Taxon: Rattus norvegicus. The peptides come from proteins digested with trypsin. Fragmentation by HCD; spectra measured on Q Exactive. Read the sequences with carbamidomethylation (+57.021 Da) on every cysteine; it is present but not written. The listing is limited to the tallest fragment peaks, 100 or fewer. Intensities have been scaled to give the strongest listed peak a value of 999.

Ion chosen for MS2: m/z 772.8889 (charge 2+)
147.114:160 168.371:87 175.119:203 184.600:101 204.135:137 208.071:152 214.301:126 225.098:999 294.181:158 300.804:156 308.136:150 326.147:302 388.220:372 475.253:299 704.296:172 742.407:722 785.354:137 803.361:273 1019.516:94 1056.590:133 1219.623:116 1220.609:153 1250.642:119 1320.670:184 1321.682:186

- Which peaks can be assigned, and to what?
  - y1, 147.114
- y2, 204.135
- y4, 388.220
- y5, 475.253
- y8, 742.407
- y12, 1219.623
- y13, 1320.670
- b2, 225.098
- b3, 326.147
- b6, 704.296
- b7, 803.361
- b3-H2O, 308.136
- b7-H2O, 785.354
- y13 M+1, 1321.682

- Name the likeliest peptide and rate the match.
  1. SHTYSQVPGLSPSGK	very high, 99%

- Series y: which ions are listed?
  y1, y2, y4, y5, y8, y12 and y13.

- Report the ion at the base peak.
  m/z 225.098, ion b2, the first 2 residues (SH), charge 1+.

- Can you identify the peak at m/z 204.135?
  mz=204.135; ion=y2; description=the last 2 residues (GK), charge 1+

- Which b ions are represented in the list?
  b2, b3, b6 and b7.